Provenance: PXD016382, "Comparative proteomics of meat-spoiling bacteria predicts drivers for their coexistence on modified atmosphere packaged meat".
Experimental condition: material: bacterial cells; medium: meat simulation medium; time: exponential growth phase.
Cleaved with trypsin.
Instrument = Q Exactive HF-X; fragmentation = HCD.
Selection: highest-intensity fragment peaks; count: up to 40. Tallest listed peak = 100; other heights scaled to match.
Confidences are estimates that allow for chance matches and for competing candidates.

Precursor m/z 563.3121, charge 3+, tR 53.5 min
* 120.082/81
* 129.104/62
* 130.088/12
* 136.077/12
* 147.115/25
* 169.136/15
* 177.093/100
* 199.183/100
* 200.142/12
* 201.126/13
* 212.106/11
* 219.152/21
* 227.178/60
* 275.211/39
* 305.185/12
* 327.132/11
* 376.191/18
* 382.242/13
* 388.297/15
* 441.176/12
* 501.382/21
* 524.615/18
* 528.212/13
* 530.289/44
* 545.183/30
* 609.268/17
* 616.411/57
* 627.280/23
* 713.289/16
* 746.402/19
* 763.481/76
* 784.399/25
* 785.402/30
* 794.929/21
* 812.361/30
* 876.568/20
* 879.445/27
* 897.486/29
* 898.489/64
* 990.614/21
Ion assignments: y1 147.12, y2 275.21, y3 388.30, y4 501.38, y5 616.41, y6 763.48, y6²⁺ 382.24, y7 876.57, y8 990.61, y13²⁺ 746.40, y14²⁺ 794.93, y14³⁺ 530.29, b6 627.28, b8 812.36, y1-H2O 129.10, y1-NH3 130.09, b6-H2O 609.27, a2 169.14, int. LI-CO 199.18, int. PN 212.11, int. LI 227.18, int. PND 327.13, int. LFD 376.19, int. PNDN 441.18, int. PNDNS 528.21, imm(F) 120.08
Top candidate: VPNDNSANLFDLIKK
Estimated confidence: 99%
Calculated mass: 1686.8941 Da | Precursor mass error: +12.1 ppm | Matched intensity: 67% | Bonds covered: 11 of 14 | Protein match: PTS system mannose-specific EIIAB component (KII88_09040, A0AB35G189) | Taxon: Leuconostoc gelidum